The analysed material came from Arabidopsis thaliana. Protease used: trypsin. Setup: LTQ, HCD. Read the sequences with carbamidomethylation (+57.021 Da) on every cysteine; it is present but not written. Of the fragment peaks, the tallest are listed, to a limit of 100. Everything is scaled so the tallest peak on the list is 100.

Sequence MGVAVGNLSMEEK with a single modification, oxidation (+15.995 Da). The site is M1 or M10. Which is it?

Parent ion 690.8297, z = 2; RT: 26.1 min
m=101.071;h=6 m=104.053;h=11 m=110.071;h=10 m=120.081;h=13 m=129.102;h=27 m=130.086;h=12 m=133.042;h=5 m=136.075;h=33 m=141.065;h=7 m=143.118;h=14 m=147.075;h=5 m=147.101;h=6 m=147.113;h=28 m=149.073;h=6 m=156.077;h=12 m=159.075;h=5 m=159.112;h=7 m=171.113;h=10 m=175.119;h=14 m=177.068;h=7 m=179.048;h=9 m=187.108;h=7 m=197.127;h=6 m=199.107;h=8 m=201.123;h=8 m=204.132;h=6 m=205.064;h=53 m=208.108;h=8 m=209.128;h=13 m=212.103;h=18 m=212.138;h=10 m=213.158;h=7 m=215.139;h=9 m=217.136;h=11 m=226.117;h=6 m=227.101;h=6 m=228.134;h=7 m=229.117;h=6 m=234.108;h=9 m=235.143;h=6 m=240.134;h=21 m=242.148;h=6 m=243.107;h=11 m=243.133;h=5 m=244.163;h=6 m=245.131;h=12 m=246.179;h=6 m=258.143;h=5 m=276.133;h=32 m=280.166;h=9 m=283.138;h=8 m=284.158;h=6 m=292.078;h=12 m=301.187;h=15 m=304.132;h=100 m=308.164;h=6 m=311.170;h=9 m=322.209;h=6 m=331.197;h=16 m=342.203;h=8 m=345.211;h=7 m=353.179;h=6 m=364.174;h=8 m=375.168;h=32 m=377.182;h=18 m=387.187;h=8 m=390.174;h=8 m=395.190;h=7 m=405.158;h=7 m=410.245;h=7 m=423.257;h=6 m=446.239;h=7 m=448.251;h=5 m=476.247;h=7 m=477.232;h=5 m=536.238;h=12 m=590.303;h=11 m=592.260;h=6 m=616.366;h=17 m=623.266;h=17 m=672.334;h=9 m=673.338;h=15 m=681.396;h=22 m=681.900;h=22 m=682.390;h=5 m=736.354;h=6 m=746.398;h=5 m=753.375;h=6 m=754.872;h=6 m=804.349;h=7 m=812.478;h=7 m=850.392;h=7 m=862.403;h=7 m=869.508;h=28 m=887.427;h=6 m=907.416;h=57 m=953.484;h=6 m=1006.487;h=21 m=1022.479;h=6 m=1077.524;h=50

The modification sits at M1, so the peptide is M[Oxidation]GVAVGNLSMEEK. Supporting ion data: b2 at 205.064, b3 at 304.132 and y8 at 907.416. Fit: M1, not M10.

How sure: almost certain, 99%
Identified fragments:
imm M 104.053
y1-18 129.102
y1-17 130.086
b2-64 141.065
y1 147.113
a2 177.068
b2 205.064
internal GVA 228.134
b3-64 240.134
y2-18 258.143
a3 276.133
b3 304.132
b4-64 311.170
b4 375.168
y3-18 387.187
y4 536.238
y5 623.266
y6 736.354
y7 850.392
y8 907.416
y9 1006.487
y10 1077.524